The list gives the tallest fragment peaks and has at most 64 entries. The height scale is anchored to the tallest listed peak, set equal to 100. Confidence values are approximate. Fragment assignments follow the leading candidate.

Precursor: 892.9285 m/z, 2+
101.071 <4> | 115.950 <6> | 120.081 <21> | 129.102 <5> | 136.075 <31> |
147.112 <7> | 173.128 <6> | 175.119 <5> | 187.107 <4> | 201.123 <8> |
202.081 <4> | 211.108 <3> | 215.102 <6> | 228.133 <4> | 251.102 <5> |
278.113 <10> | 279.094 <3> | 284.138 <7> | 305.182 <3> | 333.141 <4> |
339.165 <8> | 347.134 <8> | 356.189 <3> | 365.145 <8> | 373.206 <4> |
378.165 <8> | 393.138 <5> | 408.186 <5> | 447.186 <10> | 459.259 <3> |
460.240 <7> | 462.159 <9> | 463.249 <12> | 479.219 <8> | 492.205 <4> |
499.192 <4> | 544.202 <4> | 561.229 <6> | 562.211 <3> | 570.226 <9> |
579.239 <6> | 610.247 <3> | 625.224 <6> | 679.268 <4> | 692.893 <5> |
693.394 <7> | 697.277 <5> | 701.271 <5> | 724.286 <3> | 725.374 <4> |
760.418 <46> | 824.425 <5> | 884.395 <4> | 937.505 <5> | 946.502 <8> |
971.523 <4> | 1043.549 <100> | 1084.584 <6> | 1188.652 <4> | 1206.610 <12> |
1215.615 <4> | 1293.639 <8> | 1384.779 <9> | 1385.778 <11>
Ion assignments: {"129.102": "y1-H2O", "136.075": "imm(Y)", "147.112": "y1", "187.107": "a2", "201.123": "y2-NH3", "202.081": "int. NS", "215.102": "b2", "251.102": "int. SY", "278.113": "int. YN", "279.094": "int. DY", "284.138": "int. PW", "305.182": "y3", "347.134": "int. YNS-H2O", "365.145": "int. YNS", "378.165": "b3", "393.138": "int. DYN", "463.249": "y5", "492.205": "b4", "561.229": "b5-H2O", "562.211": "b5-NH3", "579.239": "b5", "724.286": "b6-H2O", "760.418": "y8", "946.502": "y9", "1043.549": "y10", "1206.610": "y11", "1293.639": "y12"}
First choice: VDYNSYPWPSISASAK, secure, 99%
PTMs: none | Monoisotopic mass: 1783.8417 Da | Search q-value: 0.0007 | Source protein: non-specific serine/threonine protein kinase (AXG93_725s1170, A0A176WDV6) | Protein positions: 250-265 | Organism: Marchantia polymorpha

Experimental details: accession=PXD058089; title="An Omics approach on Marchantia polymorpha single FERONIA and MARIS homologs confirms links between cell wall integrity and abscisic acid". The material is from Marchantia polymorpha. The sample: run type: fraction series; material: thallus with rhizoids; pooled conditions: Tak-1, Tak-2, Mpfer-1, Mpmri-1; extract: strong cation exchange fractionation; fraction: SCX fraction 5. Protein cleavage by trypsin. Acquired on Q Exactive Plus with HCD.